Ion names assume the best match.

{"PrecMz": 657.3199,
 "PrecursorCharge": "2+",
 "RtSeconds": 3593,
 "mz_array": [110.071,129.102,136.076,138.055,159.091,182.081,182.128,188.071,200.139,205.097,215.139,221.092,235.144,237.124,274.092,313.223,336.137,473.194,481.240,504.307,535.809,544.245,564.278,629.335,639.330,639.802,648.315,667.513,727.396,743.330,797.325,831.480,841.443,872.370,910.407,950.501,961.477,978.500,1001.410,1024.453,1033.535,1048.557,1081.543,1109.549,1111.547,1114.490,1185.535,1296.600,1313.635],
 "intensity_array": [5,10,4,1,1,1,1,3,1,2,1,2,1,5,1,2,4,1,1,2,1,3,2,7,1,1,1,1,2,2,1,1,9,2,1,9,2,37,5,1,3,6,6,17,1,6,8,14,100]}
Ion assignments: y1 +W 205.10; y2 +M 336.14; y3 +H 473.19; y6 +GVN 743.33; y7 +E 872.37; y8 +E 1001.41; y9 +I 1114.49; y10 +A 1185.54; b2 +KA 200.14; b3 +I 313.22; b7 727.40; b8 +N 841.44; b9 +H 978.50; b10 +M 1109.55; b2-H2O 182.13; b9-NH3 961.48; b9-NH3++ 481.24; a9 950.50; a10 1081.54; parent-H2O++ 648.32; parent 1313.64; imm H 110.07; imm W 159.09
Peptide candidates:
#1 KAIEEGVNHMW (99%)
PTMs: none; Molecular formula: C58H88N16O17S; Explained intensity: 74%; Cleavages seen: 9 of 10; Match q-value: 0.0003; Observed mass: 1312.625 Da; Order not shown by the fragments: G6-V7

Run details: Sample origin: Homo sapiens. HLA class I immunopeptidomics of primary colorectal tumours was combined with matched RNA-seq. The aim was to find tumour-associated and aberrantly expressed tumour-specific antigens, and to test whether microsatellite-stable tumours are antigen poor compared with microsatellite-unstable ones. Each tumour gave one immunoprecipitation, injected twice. Recorded for this sample: material: primary tumor tissue (colon); clinical group: colorectal adenocarcinoma; extract: HLA class I peptides (W6/32 immunoprecipitation). Sample preparation did not include digestion with a protease. Spectra were acquired on Orbitrap Ascend.